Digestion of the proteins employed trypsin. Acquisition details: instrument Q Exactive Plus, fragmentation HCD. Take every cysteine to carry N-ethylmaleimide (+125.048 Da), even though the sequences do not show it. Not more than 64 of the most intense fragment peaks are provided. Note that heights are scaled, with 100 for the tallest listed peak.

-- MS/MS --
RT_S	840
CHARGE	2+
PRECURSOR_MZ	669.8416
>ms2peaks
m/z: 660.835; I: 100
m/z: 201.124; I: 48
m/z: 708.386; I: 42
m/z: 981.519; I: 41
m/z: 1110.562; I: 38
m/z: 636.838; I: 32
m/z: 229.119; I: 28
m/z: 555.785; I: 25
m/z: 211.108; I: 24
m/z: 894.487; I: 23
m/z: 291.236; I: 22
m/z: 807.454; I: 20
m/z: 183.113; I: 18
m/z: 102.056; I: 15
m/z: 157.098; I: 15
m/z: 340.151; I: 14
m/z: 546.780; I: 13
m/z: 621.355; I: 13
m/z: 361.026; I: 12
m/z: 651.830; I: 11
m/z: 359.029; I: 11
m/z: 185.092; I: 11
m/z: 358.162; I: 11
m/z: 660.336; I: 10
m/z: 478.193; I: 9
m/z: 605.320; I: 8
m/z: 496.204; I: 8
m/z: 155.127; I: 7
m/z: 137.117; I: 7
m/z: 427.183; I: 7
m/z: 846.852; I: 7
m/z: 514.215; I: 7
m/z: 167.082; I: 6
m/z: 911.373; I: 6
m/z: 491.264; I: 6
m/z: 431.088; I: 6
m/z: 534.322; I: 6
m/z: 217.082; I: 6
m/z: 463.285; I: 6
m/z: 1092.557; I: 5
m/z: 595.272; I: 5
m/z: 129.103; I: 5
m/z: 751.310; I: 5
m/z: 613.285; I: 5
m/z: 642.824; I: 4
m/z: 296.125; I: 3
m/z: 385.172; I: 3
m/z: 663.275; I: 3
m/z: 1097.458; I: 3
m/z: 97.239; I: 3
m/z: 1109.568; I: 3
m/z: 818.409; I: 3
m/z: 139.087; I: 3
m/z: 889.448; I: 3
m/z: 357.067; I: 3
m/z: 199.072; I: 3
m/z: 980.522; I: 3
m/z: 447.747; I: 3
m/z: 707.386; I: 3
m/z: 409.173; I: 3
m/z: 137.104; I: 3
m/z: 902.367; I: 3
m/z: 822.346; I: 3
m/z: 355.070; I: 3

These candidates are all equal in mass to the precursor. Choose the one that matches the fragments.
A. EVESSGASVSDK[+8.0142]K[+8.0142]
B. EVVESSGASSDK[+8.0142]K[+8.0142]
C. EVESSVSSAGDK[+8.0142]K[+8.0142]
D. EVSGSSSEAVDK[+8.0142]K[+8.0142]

C fits best. Matching b and y ions: 12 for A, 7 for B, 16 for C and 6 for D.

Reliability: 0.99
Annotated peaks:
102.056,a1
137.117,y1-H2O
155.127,y1
199.072,ES-H2O internal
201.124,a2
211.108,b2-H2O
217.082,ES internal
229.119,b2
291.236,y2
340.151,b3-H2O
358.162,b3
427.183,b4-H2O
447.747,y9++
463.285,y4
491.264,y10++
514.215,b5-H2O
534.322,y5
546.780,y11-H2O++
555.785,y11++
605.320,y12++
613.285,b6-H2O
621.355,y6
660.835,precursor-H2O++
708.386,y7
807.454,y8
894.487,y9
981.519,y10
1092.557,y11-H2O
1110.562,y11